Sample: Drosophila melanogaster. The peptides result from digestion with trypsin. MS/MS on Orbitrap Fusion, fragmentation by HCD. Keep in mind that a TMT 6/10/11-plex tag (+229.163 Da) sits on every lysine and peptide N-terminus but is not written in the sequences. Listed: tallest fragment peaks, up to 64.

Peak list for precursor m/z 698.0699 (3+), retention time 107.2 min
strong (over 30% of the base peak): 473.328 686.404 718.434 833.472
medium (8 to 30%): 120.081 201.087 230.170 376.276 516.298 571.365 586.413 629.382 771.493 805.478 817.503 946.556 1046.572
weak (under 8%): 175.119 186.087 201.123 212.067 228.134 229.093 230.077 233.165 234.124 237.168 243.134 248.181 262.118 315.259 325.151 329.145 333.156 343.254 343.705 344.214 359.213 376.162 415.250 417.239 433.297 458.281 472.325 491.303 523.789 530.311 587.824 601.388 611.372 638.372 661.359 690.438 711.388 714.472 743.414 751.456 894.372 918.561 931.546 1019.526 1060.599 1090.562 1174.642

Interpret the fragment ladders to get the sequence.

In neutral form, the 3+ precursor at m/z 698.0699 has a mass of 2091.188 Da.

We read the y series from the C-terminus, starting from water plus a proton (19.018):
y1 376.276: +357.258 = K(+229.16)
y2 473.328: +97.052 = P
y3 586.413: +113.085 = L/I
y4 714.472: +128.059 = Q
y5 771.493: +57.021 = G
y6 918.561: +147.068 = F
From the last y ion to the whole peptide (MH+): 1173.63 = an unresolved gap

From a start of one proton (1.007), the b ions read from the N-terminal end:
b1 344.214: +343.207 = N with the terminal +229.16
b2 415.250: +71.036 = A
b3 516.298: +101.048 = T
b4 629.382: +113.084 = L/I
b5 686.404: +57.022 = G
b6 833.472: +147.068 = F
b7 946.556: +113.084 = L/I
b8 1060.599: +114.043 = N
b9 1174.642: +114.043 = N

So the match is NATIGFINNFGQIPK, and its mass works out to 2091.188 Da. The mass differences alone cannot distinguish L from I.

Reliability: 0.99
Peaks accounted for: 376.276 (y1), 473.328 (y2), 237.168 (y2^2+), 586.413 (y3), 714.472 (y4), 771.493 (y5), 918.561 (y6), 344.214 (b1), 415.250 (b2), 516.298 (b3), 629.382 (b4), 686.404 (b5), 833.472 (b6), 946.556 (b7), 1060.599 (b8), 1174.642 (b9), 611.372 (b4-H2O), 601.388 (a4), 805.478 (a6), 186.087 (int GQ), 228.134 (int IN), 229.093 (int NN), 234.124 (int NF-CO), 262.118 (int NF), 333.156 (int FGQ), 376.162 (int NNF), 120.081 (imm F), 230.170 (tag ion)